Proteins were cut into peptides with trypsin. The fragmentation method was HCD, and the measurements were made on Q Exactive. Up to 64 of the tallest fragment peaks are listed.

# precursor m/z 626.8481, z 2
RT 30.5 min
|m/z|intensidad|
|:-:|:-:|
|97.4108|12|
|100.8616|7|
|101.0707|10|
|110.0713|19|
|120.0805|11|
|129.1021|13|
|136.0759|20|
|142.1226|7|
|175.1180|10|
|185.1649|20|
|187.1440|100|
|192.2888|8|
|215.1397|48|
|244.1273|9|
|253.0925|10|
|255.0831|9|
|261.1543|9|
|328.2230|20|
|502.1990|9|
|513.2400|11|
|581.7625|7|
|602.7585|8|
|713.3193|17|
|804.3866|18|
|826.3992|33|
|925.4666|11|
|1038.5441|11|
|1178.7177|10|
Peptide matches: {"TILVIAEHDNK": "secure"}
PTMs: none | Monoisotopic mass: 1251.6823 Da | Error: -0.5 ppm | Intensity explained: 65%
Peak labels: immonium H (110.0713) | y1-H2O+ (129.1021) | a2+ (187.1440) | b2+ (215.1397) | y2-NH3+ (244.1273) | internal HD (253.0925) | y2+ (261.1543) | b3+ (328.2230) | y4+ (513.2400) | y6+ (713.3193) | y7+ (826.3992) | y8+ (925.4666) | y9+ (1038.5441)